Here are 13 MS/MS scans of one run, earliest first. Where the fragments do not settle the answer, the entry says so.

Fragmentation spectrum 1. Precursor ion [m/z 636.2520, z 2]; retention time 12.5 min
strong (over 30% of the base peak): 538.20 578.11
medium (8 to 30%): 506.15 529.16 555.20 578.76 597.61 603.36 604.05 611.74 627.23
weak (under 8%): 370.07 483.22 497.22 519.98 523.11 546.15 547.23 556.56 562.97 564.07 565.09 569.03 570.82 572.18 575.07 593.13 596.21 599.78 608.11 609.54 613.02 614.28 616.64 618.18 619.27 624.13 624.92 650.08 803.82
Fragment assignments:
604.05	y4
506.15	y4-H3PO4
593.13	y5-H3PO4
370.07	b2-H3PO4
483.22	b3-H3PO4
627.23	p-H2O 2+
Proposed sequence: [+229.1629]-AS[+79.9663]LSS[+79.9663]M[+15.9949]DR, 55% or [+229.1629]-AS[+79.9663]LS[+79.9663]SM[+15.9949]DR, 35%
The site of the modification is ambiguous.
Observed mass: 1270.489 Da

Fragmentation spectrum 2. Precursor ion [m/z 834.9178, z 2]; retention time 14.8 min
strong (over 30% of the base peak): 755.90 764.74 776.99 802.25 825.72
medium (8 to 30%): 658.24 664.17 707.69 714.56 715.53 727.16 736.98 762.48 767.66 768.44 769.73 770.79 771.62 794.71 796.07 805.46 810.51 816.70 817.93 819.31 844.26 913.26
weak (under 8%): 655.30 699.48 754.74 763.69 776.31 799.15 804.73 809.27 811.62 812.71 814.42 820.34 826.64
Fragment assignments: nothing assigned
Proposed sequence: [+229.1629]-QGSGRES[+79.9663]PSLVSR, 80%
Observed mass: 1667.821 Da

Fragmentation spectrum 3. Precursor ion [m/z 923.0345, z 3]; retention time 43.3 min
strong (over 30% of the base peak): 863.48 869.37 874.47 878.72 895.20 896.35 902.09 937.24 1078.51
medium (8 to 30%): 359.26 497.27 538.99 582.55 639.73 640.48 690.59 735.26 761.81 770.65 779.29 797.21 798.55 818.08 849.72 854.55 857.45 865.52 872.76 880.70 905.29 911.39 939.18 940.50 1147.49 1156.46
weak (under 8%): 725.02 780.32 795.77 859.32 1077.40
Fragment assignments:
798.55	y7
895.20	y8 +P
735.26	b4
538.99	b7 2+ +FGH
582.55	b8 2+ +S
639.73	b9 2+ +D
690.59	b10 2+ +T
770.65	b11 2+ +C[+57.0215]
863.48	b12 2+ +W
937.24	b13 2+ +M[+15.9949]
911.39	a6
359.26	y3 or b1
797.21	y8-H3PO4 or y14-H3PO4 2+
Proposed sequence: [+229.1629]-EC[+57.0215]SEFGHSDTC[+57.0215]WM[+15.9949]PGQSS[+79.9663]PSR, 65% or [+229.1629]-EC[+57.0215]SEFGHSDTC[+57.0215]WM[+15.9949]PGQS[+79.9663]SPSR, 15% or [+229.1629]-EC[+57.0215]SEFGHSDTC[+57.0215]WM[+15.9949]PGQSSPS[+79.9663]R, 15%
The site of the modification is ambiguous.
Observed mass: 2766.082 Da

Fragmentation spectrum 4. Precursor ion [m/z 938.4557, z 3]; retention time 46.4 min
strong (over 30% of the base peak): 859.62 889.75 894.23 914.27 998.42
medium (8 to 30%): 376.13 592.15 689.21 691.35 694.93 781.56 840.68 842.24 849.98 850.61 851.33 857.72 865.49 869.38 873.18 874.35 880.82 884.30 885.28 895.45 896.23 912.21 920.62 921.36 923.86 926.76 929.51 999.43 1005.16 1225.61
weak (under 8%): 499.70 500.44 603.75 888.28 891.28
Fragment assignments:
376.13	y1 +K[+229.1629]
592.15	y3 +TD
691.35	y4 +V
998.42	y7 +PPL
499.70	y7 2+
842.24	y13 2+
874.35	b5
781.56	b11 2+
1005.16	b15 2+
884.30	y6-NH3
921.36	y15-H3PO4 2+
859.62	b13-H3PO4 2+
999.43	y7 13C
Proposed sequence: [+229.1629]-TREEEPC[+57.0215]QQSSSS[+79.9663]PPLVTDK[+229.1629], 75% or [+229.1629]-TREEEPC[+57.0215]QQSSS[+79.9663]SPPLVTDK[+229.1629], 10%
The site of the modification is ambiguous.
Observed mass: 2812.345 Da

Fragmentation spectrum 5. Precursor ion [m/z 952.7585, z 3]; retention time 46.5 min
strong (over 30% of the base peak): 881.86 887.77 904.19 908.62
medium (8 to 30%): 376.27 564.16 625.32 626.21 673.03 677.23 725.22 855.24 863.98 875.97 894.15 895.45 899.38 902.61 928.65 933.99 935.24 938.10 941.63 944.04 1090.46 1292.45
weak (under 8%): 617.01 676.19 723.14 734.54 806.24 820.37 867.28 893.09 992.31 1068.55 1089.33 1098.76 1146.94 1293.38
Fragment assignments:
376.27	y1 +K[+229.1629]
564.16	y3 +GM
677.23	y4 +L
806.24	y5 +E
1292.45	y9
723.14	b4
617.01	b8 2+
725.22	b10 2+ +DT
904.19	b13 2+ +DEN
1090.46	b16 2+ +DQE
1146.94	b17 2+ +L
867.28	y13-H2O 2+
625.32	b4-H3PO4
676.19	b10-H3PO4 2+
855.24	b13-H3PO4 2+
895.45	b13-H2O 2+
1293.38	y9 13C
Proposed sequence: [+229.1629]-RAS[+79.9663]VS[+79.9663]TNQDTDENDQELGMK[+229.1629], 30% or [+229.1629]-RAS[+79.9663]VST[+79.9663]NQDTDENDQELGMK[+229.1629], 20% or [+229.1629]-RASVS[+79.9663]T[+79.9663]NQDTDENDQELGMK[+229.1629], 15% or [+229.1629]-RASVS[+79.9663]TNQDT[+79.9663]DENDQELGMK[+229.1629], 10%
The site of the modification is ambiguous.
Observed mass: 2855.254 Da

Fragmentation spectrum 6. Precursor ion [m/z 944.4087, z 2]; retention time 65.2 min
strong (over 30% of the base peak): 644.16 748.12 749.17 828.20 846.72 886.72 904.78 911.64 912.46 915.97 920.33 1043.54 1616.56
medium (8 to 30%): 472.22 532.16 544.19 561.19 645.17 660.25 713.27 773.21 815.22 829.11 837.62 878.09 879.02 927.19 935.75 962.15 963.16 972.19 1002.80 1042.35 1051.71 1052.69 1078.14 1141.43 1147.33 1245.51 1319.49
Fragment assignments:
532.16	y4
748.12	y6 +SE
962.15	y8 +VD
773.21	y13 2+
472.22	b2 +[+229.1629]-LE
644.16	b4 +GD
713.27	b5-H3PO4
828.20	b6-H3PO4
927.19	b7-H3PO4
1042.35	b8-H3PO4
645.17	b4 13C
Proposed sequence: [+229.1629]-LEGDS[+79.9663]DVDSELEDR, 90% or [+229.1629]-LEGDSDVDS[+79.9663]ELEDR, 5%
The site of the modification is ambiguous.
Mods: a TMT 6/10/11-plex tag on the N-terminus and phosphorylation on S5
Precursor mass error: +2.3 ppm
Cleavages seen: 6 of 13
Observed mass: 1886.803 Da

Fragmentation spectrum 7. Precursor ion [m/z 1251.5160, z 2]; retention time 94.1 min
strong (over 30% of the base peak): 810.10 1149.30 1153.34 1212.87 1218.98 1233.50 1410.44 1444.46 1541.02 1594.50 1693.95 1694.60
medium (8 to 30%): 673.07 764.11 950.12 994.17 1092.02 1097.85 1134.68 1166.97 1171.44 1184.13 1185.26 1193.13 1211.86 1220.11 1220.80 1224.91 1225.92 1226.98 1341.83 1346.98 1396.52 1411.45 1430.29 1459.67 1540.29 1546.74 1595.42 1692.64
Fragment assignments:
810.10	y6
1092.02	y8 +S[+79.9663]D
764.11	b5
950.12	b6 +W
1410.44	b10
1692.64	b12 +S[+79.9663]D
994.17	y8-H3PO4
1149.30	b8-NH3
1594.50	b12-H3PO4
1411.45	b10 13C
1595.42	b12-H3PO4 13C
Proposed sequence: [+229.1629]-NTFTAWSEEDS[+79.9663]DYEIDDR, 80% or [+229.1629]-NTFTAWS[+79.9663]EEDSDYEIDDR, 5%
The site of the modification is ambiguous.
Observed mass: 2501.017 Da

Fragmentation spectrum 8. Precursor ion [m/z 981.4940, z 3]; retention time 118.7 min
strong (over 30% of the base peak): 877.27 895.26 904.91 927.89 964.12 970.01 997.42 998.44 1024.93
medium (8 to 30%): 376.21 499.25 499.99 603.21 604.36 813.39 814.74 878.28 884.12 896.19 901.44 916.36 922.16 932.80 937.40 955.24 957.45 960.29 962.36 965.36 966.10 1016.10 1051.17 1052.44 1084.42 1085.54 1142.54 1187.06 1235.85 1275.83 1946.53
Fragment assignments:
376.21	y1 +K[+229.1629]
603.21	y4 +GGI
813.39	y6 +PL
997.42	y8 +PS
499.25	y8 2+
1084.42	y9 +S
932.80	y17 2+
1024.93	y19 2+ +SP
895.26	b6
901.44	b15 2+
499.99	b3-H3PO4
877.27	b6-H2O
884.12	b7-H3PO4
964.12	b17-H2O 2+ or b7-H2O
896.19	b6 13C
998.44	y8 13C
1085.54	y9 13C
Proposed sequence: [+229.1629]-NSS[+79.9663]PSISPNTSFASDGSPSPLGGIK[+229.1629], 65% or [+229.1629]-NS[+79.9663]SPSISPNTSFASDGSPSPLGGIK[+229.1629], 20%
The site of the modification is ambiguous.
Observed mass: 2941.460 Da

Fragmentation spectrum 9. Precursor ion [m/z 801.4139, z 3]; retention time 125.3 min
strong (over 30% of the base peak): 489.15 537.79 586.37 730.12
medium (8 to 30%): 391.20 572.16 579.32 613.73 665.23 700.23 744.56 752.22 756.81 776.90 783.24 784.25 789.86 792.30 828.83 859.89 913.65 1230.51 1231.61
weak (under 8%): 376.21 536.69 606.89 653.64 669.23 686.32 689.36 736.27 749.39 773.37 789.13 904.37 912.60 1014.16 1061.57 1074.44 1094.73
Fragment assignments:
376.21	y1 +K[+229.1629]
489.15	y2 +I
586.37	y3 +P
1074.44	y7
537.79	y7 2+
700.23	b5
665.23	b10 2+
1014.16	b16 2+
669.23	y4-H3PO4
749.39	y4-H2O
579.32	y8-H3PO4 2+
1230.51	b10-H3PO4
859.89	b14-H3PO4 2+
1231.61	b10-H3PO4 13C
Proposed sequence: [+229.1629]-LSVNGVC[+57.0215]TST[+79.9663]PPLT[+79.9663]PIK[+229.1629], 40% or [+229.1629]-LS[+79.9663]VNGVC[+57.0215]TSTPPLT[+79.9663]PIK[+229.1629], 25% or [+229.1629]-LSVNGVC[+57.0215]TS[+79.9663]TPPLT[+79.9663]PIK[+229.1629], 10% or [+229.1629]-LSVNGVC[+57.0215]T[+79.9663]STPPLT[+79.9663]PIK[+229.1629], 10%
The site of the modification is ambiguous.
Observed mass: 2401.220 Da

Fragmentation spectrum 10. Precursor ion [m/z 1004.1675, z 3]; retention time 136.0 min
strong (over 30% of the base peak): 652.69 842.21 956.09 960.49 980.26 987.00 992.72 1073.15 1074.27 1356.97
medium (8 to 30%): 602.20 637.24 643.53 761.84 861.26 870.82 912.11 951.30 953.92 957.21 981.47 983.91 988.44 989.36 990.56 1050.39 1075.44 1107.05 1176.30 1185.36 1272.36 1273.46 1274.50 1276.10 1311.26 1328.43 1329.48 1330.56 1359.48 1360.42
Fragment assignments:
1359.48	y13
842.21	y16 2+ +PLL
1073.15	b8
1328.43	b11 +PGT
861.26	b15-H3PO4 2+
992.72	b17-H2O 2+
960.49	b7 or y19-H2O 2+
Proposed sequence: [+229.1629]-SSDPTQDLPGTPLLS[+79.9663]PSSSTSALSVTR, 15% or [+229.1629]-SSDPTQDLPGTPLLSPSSSTSALS[+79.9663]VTR, 10% or [+229.1629]-SSDPTQDLPGTPLLSPSSSTS[+79.9663]ALSVTR, 10% or [+229.1629]-SSDPTQDLPGTPLLSPSSS[+79.9663]TSALSVTR, 5%
The site of the modification is ambiguous.
Observed mass: 3009.481 Da

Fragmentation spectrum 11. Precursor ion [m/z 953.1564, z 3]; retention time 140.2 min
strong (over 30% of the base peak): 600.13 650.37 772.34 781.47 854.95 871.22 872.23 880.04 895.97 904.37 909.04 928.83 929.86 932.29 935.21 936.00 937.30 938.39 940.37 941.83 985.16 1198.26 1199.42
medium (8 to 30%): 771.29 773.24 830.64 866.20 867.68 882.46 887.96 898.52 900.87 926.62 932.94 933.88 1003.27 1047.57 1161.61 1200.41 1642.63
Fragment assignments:
871.22	y7
600.13	y10 2+ +PVM
650.37	y11 2+ +T
854.95	y15 2+
830.64	b13 2+
928.83	b15 2+ +PV
932.29	b6-H2O
781.47	b13-H3PO4 2+
985.16	b16-H2O 2+
771.29	b12-H2O 2+ or b12-NH3 2+
872.23	y7 13C
Proposed sequence: [+229.1629]-ESS[+79.9663]YSSLSPPTLTPVMPVNAGGK[+229.1629], 15% or [+229.1629]-ES[+79.9663]SYSSLSPPTLTPVMPVNAGGK[+229.1629], 15% or [+229.1629]-ESSYSSLS[+79.9663]PPTLTPVMPVNAGGK[+229.1629], 10% or [+229.1629]-ESSYS[+79.9663]SLSPPTLTPVMPVNAGGK[+229.1629], 10%
The site of the modification is ambiguous.
Observed mass: 2856.447 Da

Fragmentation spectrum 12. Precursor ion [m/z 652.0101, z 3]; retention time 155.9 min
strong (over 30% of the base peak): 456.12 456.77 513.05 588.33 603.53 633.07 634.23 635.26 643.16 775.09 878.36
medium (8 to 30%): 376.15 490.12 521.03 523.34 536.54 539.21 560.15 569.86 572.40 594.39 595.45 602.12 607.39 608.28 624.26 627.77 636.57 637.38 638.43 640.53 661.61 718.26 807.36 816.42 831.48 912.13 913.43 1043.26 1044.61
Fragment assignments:
376.15	y1 +K[+229.1629]
560.15	y3 +PS
513.05	y7 2+
661.61	y10 2+ +PTV
718.26	y11 2+ +L
775.09	y12 2+ +N
831.48	b7 or y13 2+
913.43	y14 2+ or b8-NH3
Proposed sequence: [+42.0106]-SYINLPTVLPSS[+79.9663]PSK[+229.1629], 75% or [+42.0106]-SYINLPTVLPS[+79.9663]SPSK[+229.1629], 20%
The site of the modification is ambiguous.
Observed mass: 1953.008 Da

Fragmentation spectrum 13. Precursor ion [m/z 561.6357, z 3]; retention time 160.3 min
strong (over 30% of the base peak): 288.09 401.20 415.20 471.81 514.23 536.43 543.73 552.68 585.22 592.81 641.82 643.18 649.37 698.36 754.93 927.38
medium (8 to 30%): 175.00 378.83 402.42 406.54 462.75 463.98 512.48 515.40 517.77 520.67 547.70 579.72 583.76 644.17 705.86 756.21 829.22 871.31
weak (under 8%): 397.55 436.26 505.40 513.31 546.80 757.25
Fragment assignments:
175.00	y1 +R
288.09	y2 +L
401.20	y3 +L
514.23	y4 +L
643.18	y5 +E
756.21	y6 +L
378.83	y6 2+
871.31	y7 +D
436.26	y7 2+
406.54	b6 2+
927.38	b7 +D
463.98	b7 2+
520.67	b8 2+ +L
585.22	b9 2+ +E
641.82	b10 2+ +L
698.36	b11 2+ +L
754.93	b12 2+ +L
462.75	y8-H2O 2+
397.55	b6-H2O 2+
829.22	b7-H3PO4
415.20	b7-H3PO4 2+
536.43	b9-H3PO4 2+
592.81	b10-H3PO4 2+
649.37	b11-H3PO4 2+
705.86	b12-H3PO4 2+
471.81	y8 2+ or b8-H3PO4 2+
644.17	y5 13C
757.25	y6 13C
Proposed sequence: [+229.1629]-S[+79.9663]LGSSADLELLLR, 45% or [+229.1629]-SLGS[+79.9663]SADLELLLR, 40% or [+229.1629]-SLGSS[+79.9663]ADLELLLR, 10%
The site of the modification is ambiguous.
Observed mass: 1681.885 Da

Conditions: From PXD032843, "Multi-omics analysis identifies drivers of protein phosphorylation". Sample from Mus musculus. Conditions of this sample: strain: Collaborative Cross strains (mixed in multiplex); material: liver; treatment: fasted 6 hours; extract: Fe-NTA phosphopeptide enrichment; multiplexed samples: male and female mice of 58 Collaborative Cross strains plus pooled reference. Proteolysis was carried out with trypsin. Tandem mass spectra were obtained by CID. The fragment scans are low resolution (about ±0.5 m/z).